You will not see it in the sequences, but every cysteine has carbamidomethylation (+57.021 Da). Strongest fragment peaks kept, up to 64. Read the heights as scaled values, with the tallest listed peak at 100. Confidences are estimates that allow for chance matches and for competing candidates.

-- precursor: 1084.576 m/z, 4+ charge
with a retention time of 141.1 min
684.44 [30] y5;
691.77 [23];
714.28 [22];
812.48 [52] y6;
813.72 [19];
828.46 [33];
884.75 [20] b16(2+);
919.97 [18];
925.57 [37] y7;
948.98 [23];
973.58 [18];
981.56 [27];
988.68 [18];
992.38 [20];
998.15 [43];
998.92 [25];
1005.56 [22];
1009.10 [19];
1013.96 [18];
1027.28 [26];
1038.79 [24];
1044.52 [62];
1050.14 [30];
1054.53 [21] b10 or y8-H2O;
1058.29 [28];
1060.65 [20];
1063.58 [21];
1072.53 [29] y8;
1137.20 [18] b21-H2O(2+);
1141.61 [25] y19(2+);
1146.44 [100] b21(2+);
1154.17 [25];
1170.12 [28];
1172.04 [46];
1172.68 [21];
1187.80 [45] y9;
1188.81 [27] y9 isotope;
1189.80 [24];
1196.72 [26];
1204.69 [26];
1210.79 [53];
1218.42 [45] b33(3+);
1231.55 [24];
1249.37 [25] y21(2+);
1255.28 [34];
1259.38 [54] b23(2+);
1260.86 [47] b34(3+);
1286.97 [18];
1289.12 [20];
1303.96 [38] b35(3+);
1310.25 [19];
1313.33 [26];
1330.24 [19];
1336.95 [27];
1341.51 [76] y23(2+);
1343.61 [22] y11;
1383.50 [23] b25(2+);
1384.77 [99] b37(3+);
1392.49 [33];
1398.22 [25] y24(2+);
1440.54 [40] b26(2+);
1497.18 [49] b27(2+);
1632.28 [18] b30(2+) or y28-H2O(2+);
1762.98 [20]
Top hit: YGLSNIVVHAPYIINIANTTK(+8.01)PETFNLGVDFLQQEIER(+10.01), 0.99
Elemental formula: C185[13C]12H306N44[15N]6O59 | Calculated mass: 4334.2706 Da | Matched intensity: 48% | Bond coverage: 18 of 37 | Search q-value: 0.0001 | From protein: Probable endonuclease 4 (nfo, A6QHA0) | Residues: 60-97 | Precursor neutral mass: 4334.275 Da | Order not fixed by the main ion series: Y1-I14, N18-T19, T20-K21, P22-E23, T24-F25, G28-V29, I36-E37

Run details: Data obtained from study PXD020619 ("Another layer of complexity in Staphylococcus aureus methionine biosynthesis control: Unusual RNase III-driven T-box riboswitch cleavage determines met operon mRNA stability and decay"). The sample originates from Staphylococcus aureus subsp. aureus str. Newman. The digestion used trypsin. Acquired with CID fragmentation. Fragments were measured at unit resolution, so match them within 0.5 m/z.